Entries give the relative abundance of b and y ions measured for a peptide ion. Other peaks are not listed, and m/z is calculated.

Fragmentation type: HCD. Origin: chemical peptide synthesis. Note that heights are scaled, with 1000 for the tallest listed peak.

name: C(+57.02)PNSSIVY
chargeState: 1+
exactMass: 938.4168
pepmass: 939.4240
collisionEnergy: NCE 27
moz: [182.0812, 281.1496, 659.2817, 758.3502]
rel_int: [406, 537, 987, 1000]
label: ["y(1)", "y(2)", "b(6)", "b(7)"]

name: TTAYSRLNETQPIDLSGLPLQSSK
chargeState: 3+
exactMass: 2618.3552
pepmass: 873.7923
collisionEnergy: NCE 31
moz: [147.1128, 203.1026, 225.1214, 234.1448, 274.1397, 321.1768, 437.2031, 449.2354, 454.2352, 518.7565, 562.3195, 569.2804, 633.3097, 659.3723, 677.8824, 680.3362, 681.8361, 772.4564, 793.4203, 795.8915, 829.4778, 852.4336, 907.4632, 916.5098, 1029.5939, 1036.5059, 1137.5535, 1144.6208, 1257.7048, 1265.6121, 1354.7577, 1475.7489, 1590.7759]
rel_int: [50, 132, 12, 43, 27, 143, 38, 142, 16, 45, 42, 27, 27, 1000, 43, 56, 20, 69, 44, 14, 260, 29, 89, 343, 154, 167, 153, 326, 49, 597, 205, 19, 27]
label: ["y(1)", "b(2)", "y(4)(2+)", "y(2)", "b(3)", "y(3)", "b(4)", "y(4)", "b(8)(2+)", "b(9)(2+)", "y(5)", "b(10)(2+)", "b(11)(2+)", "y(6)", "y(13)(2+)", "b(6)", "b(12)(2+)", "y(7)", "b(7)", "b(14)(2+)", "y(8)", "b(15)(2+)", "b(8)", "y(9)", "y(10)", "b(9)", "b(10)", "y(11)", "y(12)", "b(11)", "y(13)", "b(13)", "b(14)"]

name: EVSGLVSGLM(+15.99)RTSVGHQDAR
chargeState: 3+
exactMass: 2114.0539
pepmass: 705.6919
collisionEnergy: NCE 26
moz: [229.1183, 246.1561, 316.1503, 342.1646, 373.1718, 486.2558, 489.2416, 585.3243, 626.3005, 637.3069, 667.3427, 672.3563, 683.3220, 693.8489, 722.3597, 765.8757, 782.3904, 815.4099, 869.4224, 871.9520, 900.4627, 935.4598, 943.9787]
rel_int: [218, 305, 33, 23, 46, 132, 23, 50, 24, 48, 27, 50, 94, 61, 307, 864, 49, 793, 52, 127, 259, 200, 1000]
label: ["b(2)", "y(2)", "b(3)", "y(6)(2+)", "b(4)", "b(5)", "y(4)", "b(6)", "y(5)", "y(11)(2+)", "b(13)(2+)", "b(7)", "y(6)", "y(12)(2+)", "y(13)(2+)", "y(14)(2+)", "y(7)", "y(15)(2+)", "y(8)", "y(16)(2+)", "y(17)(2+)", "b(18)(2+)", "y(18)(2+)"]

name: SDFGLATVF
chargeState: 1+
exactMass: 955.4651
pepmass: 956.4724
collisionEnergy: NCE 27
moz: [265.1547, 350.1347, 407.1561, 437.2395, 520.2402, 591.2773, 692.3250, 791.3934]
rel_int: [203, 94, 593, 99, 1000, 917, 661, 381]
label: ["y(2)", "b(3)", "b(4)", "y(4)", "b(5)", "b(6)", "b(7)", "b(8)"]

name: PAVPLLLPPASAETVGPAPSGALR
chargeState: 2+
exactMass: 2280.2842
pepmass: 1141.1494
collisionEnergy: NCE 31
moz: [169.0972, 175.1190, 268.1656, 365.2183, 478.3024, 591.3865, 600.3464, 704.4705, 740.8914, 768.4363, 789.4177, 801.5233, 825.4577, 924.5261, 1007.5702, 1025.5739, 1154.6165, 1225.6536, 1312.6855, 1383.7227, 1480.7754, 1577.8282, 1690.9122, 1803.9963]
rel_int: [146, 21, 182, 65, 89, 273, 29, 233, 14, 24, 391, 16, 75, 22, 15, 43, 17, 30, 29, 21, 93, 1000, 84, 17]
label: ["b(2)", "y(1)", "b(3)", "b(4)", "b(5)", "b(6)", "y(6)", "b(7)", "y(16)(2+)", "y(8)", "y(17)(2+)", "b(8)", "y(9)", "y(10)", "y(21)(2+)", "y(11)", "y(12)", "y(13)", "y(14)", "y(15)", "y(16)", "y(17)", "y(18)", "y(19)"]

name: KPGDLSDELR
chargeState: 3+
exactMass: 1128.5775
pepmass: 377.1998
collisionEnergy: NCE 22
moz: [144.6051, 175.1190, 199.6053, 209.1264, 226.1550, 256.1474, 266.6399, 283.1765, 288.2030, 299.6634, 310.1559, 357.1768, 366.6980, 398.2034, 417.2456, 421.6982, 452.7222, 501.2485, 511.2875, 532.2725, 598.3195, 619.3046, 713.3464, 732.3887, 842.3890, 904.4371]
rel_int: [5, 113, 12, 13, 38, 11, 102, 10, 461, 91, 137, 25, 7, 578, 522, 8, 61, 13, 818, 1000, 129, 263, 84, 1, 13, 2]
label: ["y(2)(2+)", "y(1)", "b(4)(2+)", "y(3)(2+)", "b(2)", "b(5)(2+)", "y(4)(2+)", "b(3)", "y(2)", "b(6)(2+)", "y(5)(2+)", "b(7)(2+)", "y(6)(2+)", "b(4)", "y(3)", "b(8)(2+)", "y(8)(2+)", "y(9)(2+)", "b(5)", "y(4)", "b(6)", "y(5)", "b(7)", "y(6)", "b(8)", "y(8)"]

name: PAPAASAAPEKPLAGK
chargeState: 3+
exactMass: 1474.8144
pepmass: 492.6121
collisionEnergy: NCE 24
moz: [147.1128, 169.0972, 204.1343, 243.1577, 266.1499, 275.1714, 307.2052, 337.1870, 408.2242, 420.2529, 455.7715, 485.3082, 491.2900, 495.2562, 496.2640, 534.8060, 566.2933, 570.3246, 605.8431, 613.4032, 637.3304, 654.3695, 689.8881, 742.4457, 839.4985, 910.5356, 981.5728, 1068.6047, 1139.6418, 1210.6790]
rel_int: [11, 299, 13, 2, 6, 6, 5, 13, 9, 139, 22, 40, 5, 13, 4, 26, 41, 81, 69, 10, 28, 1000, 101, 8, 113, 22, 7, 8, 6, 2]
label: ["y(1)", "b(2)", "y(2)", "y(5)(2+)", "b(3)", "y(3)", "y(6)(2+)", "b(4)", "b(5)", "y(8)(2+)", "y(9)(2+)", "y(5)", "y(10)(2+)", "b(6)", "b(11)(2+)", "y(11)(2+)", "b(7)", "y(12)(2+)", "y(13)(2+)", "y(6)", "b(8)", "y(14)(2+)", "y(15)(2+)", "y(7)", "y(8)", "y(9)", "y(10)", "y(11)", "y(12)", "y(13)"]

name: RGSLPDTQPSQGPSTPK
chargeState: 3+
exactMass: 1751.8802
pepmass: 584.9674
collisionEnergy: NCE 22
moz: [147.1128, 244.1656, 256.1530, 265.1526, 293.6634, 301.1619, 313.6665, 345.2133, 357.6927, 364.1903, 401.2087, 414.2459, 428.2196, 449.7351, 476.7460, 513.7643, 520.2620, 529.2980, 564.2882, 584.2913, 586.3195, 612.8020, 626.3256, 661.3284, 670.3281, 704.8444, 714.3781, 727.3734, 755.3682, 801.4101, 855.4319, 898.4629, 1026.5215, 1039.5167, 1167.5753, 1224.5967, 1242.5961]
rel_int: [2, 93, 21, 7, 4, 4, 19, 15, 11, 270, 3, 292, 142, 1000, 21, 32, 24, 40, 26, 48, 152, 35, 264, 8, 14, 7, 65, 123, 15, 57, 495, 923, 8, 5, 4, 3, 2]
label: ["y(1)", "y(2)", "b(5)(2+)", "y(5)(2+)", "y(6)(2+)", "b(3)", "b(6)(2+)", "y(3)", "y(7)(2+)", "b(7)(2+)", "y(8)(2+)", "b(4)", "b(8)(2+)", "y(9)(2+)", "b(9)(2+)", "y(10)(2+)", "b(10)(2+)", "y(5)", "y(11)(2+)", "b(11)(2+)", "y(6)", "b(12)(2+)", "b(6)", "b(13)(2+)", "y(13)(2+)", "b(14)(2+)", "y(7)", "b(7)", "b(15)(2+)", "y(8)", "b(8)", "y(9)", "y(10)", "b(10)", "b(11)", "b(12)", "y(12)"]

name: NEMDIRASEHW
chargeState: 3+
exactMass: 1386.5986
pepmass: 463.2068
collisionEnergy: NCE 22
moz: [205.0972, 244.0928, 342.1561, 375.1333, 393.1881, 449.7301, 490.1602, 507.2436, 572.7639, 637.2852]
rel_int: [269, 183, 19, 13, 71, 621, 58, 564, 1000, 225]
label: ["y(1)", "b(2)", "y(2)", "b(3)", "y(6)(2+)", "y(7)(2+)", "b(4)", "y(8)(2+)", "y(9)(2+)", "y(10)(2+)"]

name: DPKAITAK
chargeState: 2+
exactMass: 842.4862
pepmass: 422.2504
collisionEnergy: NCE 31
moz: [147.1128, 218.1499, 319.1976, 364.7369, 503.3188, 631.4138]
rel_int: [427, 78, 46, 1000, 383, 305]
label: ["y(1)", "y(2)", "y(3)", "y(7)(2+)", "y(5)", "y(6)"]

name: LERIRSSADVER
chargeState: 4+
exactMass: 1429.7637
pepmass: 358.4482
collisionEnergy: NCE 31
moz: [175.1190, 202.1186, 243.1339, 281.4996, 304.1616, 334.7137, 378.2298, 396.8863, 399.2350, 403.2299, 421.7458, 439.9005, 457.2643, 514.7778, 518.2569]
rel_int: [475, 31, 12, 14, 598, 28, 21, 16, 34, 197, 259, 79, 251, 1000, 52]
label: ["y(1)", "y(3)(2+)", "b(2)", "b(7)(3+)", "y(2)", "b(5)(2+)", "b(6)(2+)", "y(10)(3+)", "b(3)", "y(3)", "b(7)(2+)", "y(11)(3+)", "b(8)(2+)", "b(9)(2+)", "y(4)"]

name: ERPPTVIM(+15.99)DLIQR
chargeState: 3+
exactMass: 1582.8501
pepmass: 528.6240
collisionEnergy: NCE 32
moz: [175.1190, 265.1765, 286.1510, 291.1557, 303.1775, 340.6899, 383.2037, 396.2076, 397.2320, 416.2616, 452.7497, 470.7497, 528.2631, 552.8077, 581.3042, 584.8052, 644.3726, 649.8605, 680.3726, 791.4080, 793.4567, 904.4921, 1003.5605, 1055.5190, 1168.6030]
rel_int: [179, 6, 203, 14, 202, 43, 21, 74, 63, 424, 99, 37, 51, 9, 321, 19, 688, 37, 1000, 561, 252, 115, 16, 68, 12]
label: ["y(1)", "y(4)(2+)", "b(2)", "b(5)(2+)", "y(2)", "b(6)(2+)", "b(3)", "y(6)(2+)", "b(7)(2+)", "y(3)", "y(7)(2+)", "b(8)(2+)", "b(9)(2+)", "y(9)(2+)", "b(5)", "b(10)(2+)", "y(5)", "y(11)(2+)", "b(6)", "y(6)", "b(7)", "y(7)", "y(8)", "b(9)", "b(10)"]